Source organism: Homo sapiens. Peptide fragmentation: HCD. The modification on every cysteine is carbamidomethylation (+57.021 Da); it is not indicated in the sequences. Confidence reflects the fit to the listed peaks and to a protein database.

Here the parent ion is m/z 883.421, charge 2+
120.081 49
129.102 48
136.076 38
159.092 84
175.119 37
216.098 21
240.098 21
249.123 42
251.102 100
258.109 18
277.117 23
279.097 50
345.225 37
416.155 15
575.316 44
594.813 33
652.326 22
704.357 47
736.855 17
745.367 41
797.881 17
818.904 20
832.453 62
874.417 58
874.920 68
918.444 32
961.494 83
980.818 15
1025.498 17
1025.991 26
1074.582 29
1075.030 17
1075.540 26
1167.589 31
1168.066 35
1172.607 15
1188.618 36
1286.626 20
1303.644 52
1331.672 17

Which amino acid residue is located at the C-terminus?
Arginine, symbol R.

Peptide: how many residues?
14 residues in total.

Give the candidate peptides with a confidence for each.
EFWDNLEKETEGLR (prob. 0.99)

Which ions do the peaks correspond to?
W immonium = 159.092, y8+ = 961.494, precursor-H2O++ 13C = 874.920, y7+ = 832.453, precursor-H2O++ = 874.417, y11+ = 1303.644, F immonium = 120.081, y6+ = 704.357, y5+ = 575.316, a2+ = 249.123, y12++ = 745.367, y3+ = 345.225, y1+ = 175.119, y10+ = 1188.618, y10++ = 594.813, y9+ = 1074.582, b2+ = 277.117, y11++ = 652.326, y13++ = 818.904, y11-NH3+ = 1286.626, y12-NH3++ = 736.855, internal WDN = 416.155